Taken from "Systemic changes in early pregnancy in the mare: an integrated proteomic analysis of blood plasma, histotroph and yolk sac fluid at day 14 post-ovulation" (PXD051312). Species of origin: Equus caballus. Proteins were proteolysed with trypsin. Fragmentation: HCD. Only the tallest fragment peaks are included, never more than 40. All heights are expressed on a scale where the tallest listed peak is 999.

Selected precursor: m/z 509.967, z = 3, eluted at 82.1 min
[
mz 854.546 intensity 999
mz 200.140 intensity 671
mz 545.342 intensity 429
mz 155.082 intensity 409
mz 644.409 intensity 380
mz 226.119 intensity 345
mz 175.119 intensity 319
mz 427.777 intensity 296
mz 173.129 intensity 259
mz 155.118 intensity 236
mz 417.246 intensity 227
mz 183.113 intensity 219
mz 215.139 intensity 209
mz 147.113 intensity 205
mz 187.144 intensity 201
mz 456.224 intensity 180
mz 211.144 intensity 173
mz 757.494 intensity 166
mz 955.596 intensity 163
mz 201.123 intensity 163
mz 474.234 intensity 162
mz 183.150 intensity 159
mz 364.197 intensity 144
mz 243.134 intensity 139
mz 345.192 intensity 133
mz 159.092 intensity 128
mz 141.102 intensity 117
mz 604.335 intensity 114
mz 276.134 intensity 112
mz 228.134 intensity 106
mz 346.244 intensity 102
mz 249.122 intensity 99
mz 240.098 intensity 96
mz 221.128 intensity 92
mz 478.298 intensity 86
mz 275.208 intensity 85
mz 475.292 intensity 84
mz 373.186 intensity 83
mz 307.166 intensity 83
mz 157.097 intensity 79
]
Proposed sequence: ISPGAFTPLVKLER [99%]
Theoretical neutral mass: 1526.8821 Da; Intensity explained: 67%; Bonds covered: 8 of 13; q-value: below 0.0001; From protein: Decorin (DCN, O46542); Position in protein: 121-134; Protein's organism: Equus caballus; Precursor neutral mass: 1526.879 Da
Fragment matches:
m/z 175.119: y1
m/z 417.246: y3
m/z 545.342: y4
m/z 644.409: y5
m/z 757.494: y6
m/z 854.546: y7
m/z 427.777: y7^2
m/z 955.596: y8
m/z 478.298: y8^2
m/z 201.123: b2
m/z 183.113: b2-18
m/z 173.129: a2
m/z 155.082: int(PG)
m/z 183.150: int(PL-28)
m/z 211.144: int(PL)
m/z 215.139: int(LE-28)
m/z 221.128: int(FT-28)
m/z 226.119: int(PGA)
m/z 243.134: int(LE)
m/z 249.122: int(FT)
m/z 276.134: int(GAF)
m/z 373.186: int(PGAF)
m/z 474.234: int(PGAFT)